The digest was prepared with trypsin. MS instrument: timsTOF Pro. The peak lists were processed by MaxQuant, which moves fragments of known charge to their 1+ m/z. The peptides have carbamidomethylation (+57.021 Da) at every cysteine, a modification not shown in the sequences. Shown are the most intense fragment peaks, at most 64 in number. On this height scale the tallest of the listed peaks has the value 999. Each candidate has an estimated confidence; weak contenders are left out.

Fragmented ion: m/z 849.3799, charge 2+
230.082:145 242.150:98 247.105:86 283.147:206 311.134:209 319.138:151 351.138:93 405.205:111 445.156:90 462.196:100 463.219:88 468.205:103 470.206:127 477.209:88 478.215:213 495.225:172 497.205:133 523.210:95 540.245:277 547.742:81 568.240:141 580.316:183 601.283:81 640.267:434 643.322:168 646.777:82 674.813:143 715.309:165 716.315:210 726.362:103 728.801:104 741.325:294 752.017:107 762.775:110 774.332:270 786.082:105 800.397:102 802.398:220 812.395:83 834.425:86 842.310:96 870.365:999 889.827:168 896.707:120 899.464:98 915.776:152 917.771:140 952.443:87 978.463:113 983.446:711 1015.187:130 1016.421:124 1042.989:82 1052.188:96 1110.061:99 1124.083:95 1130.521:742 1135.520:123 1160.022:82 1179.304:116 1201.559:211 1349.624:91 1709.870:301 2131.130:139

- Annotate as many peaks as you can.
  y7 = 870.365, y9 = 1130.521, y8 = 983.446, y5 = 640.267, y6 = 741.325, a5 = 540.245, y10 = 1201.559, b6 = 715.309, y2 = 319.138, y11^2 = 674.813, b5 = 568.240, b4 = 497.205, y4 = 477.209, y10^2 = 601.283

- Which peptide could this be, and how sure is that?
  * GEYFAFLETYGTHY	0.99

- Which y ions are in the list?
  y2, y4, y5, y6, y7, y8, y9, y10 and y11.

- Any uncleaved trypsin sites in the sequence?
  Zero.

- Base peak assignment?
  m/z 870.365 = y7; the last 7 residues (ETYGTHY), charge 1+.

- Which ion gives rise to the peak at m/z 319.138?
  m/z 319.138 corresponds to y2, i.e. the last 2 residues (HY), charge 1+.